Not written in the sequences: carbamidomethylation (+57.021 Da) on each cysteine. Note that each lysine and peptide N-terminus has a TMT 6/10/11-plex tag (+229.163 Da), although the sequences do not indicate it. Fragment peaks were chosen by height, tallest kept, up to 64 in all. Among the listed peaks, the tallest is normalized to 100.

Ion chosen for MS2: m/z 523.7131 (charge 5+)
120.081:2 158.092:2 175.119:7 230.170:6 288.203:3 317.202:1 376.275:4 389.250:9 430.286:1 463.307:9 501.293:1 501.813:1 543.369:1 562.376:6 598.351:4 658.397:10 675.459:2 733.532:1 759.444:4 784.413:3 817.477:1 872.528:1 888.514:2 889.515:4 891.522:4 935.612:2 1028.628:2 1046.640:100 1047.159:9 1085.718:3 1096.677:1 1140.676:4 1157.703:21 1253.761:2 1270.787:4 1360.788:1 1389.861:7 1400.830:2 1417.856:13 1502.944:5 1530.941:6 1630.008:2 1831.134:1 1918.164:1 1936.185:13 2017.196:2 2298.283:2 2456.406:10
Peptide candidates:
1. RPDADLKTYFTDKK: probable
Elemental formula: C108[13C]16H200N24[15N]4O32; Calculated monoisotopic mass: 2613.5302 Da; Matched intensity: 8%; Bonds covered: 6 of 13; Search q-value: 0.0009; Source protein: Calnexin (CANX, P27824); Residues: 221-234; Taxon: Homo sapiens; Observed mass: 2613.529 Da; Residues whose order the peaks leave open: R1-D3, A4-D5, L6-K7, T8-Y9, F10-D12
Fragment annotation:
- y1, 376.275
- y2, 733.532
- y5, 1096.677
- y7, 1360.788
- y9, 1831.134
- y11, 2017.196
- b3, 598.351
- b5, 784.413
- imm(F), 120.081
- tag ion, 230.170

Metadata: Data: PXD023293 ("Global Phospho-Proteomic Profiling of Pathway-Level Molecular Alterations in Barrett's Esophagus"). Sample origin: Homo sapiens. Sample details: material: esophageal biopsy; multiplexed: Barrett's esophagus, paired adjacent normal and non-Barrett's control biopsies. The proteins had been digested by trypsin. The spectra were recorded on Q Exactive HF-X. Fragment m/z values are singly charged equivalents where a charge could be assigned, and as recorded otherwise.